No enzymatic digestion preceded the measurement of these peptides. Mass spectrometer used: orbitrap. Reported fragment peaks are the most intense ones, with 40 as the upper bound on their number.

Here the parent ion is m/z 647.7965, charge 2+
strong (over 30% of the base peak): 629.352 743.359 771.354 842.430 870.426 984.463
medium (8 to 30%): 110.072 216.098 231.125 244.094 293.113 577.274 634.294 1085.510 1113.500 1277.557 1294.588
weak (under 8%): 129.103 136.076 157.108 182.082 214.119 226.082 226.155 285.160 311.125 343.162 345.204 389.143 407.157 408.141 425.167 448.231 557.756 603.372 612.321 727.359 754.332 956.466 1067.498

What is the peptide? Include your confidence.
RQYEGHVNEY
Estimated probability: 99%

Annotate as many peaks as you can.
182.08,y1
311.13,y2
425.17,y3
448.23,b3
577.27,b4
634.29,b5
771.35,b6
870.43,b7
984.46,b8
1113.50,b9
293.11,y2-H2O
407.16,y3-H2O
408.14,y3-NH3
754.33,b6-NH3
743.36,a6
842.43,a7
956.47,a8
1085.51,a9
1294.59,prec
214.12,internal VN
216.10,internal NE-CO
226.08,internal NE-H2O
244.09,internal NE
343.16,internal VNE
110.07,H immonium
136.08,Y immonium

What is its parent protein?
DDB1- and CUL4-associated factor 4 (DCAF4, Q8WV16), residues 406 to 415.

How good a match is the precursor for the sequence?
Calculation gives m/z 647.7942, hence an error of +3.6 ppm.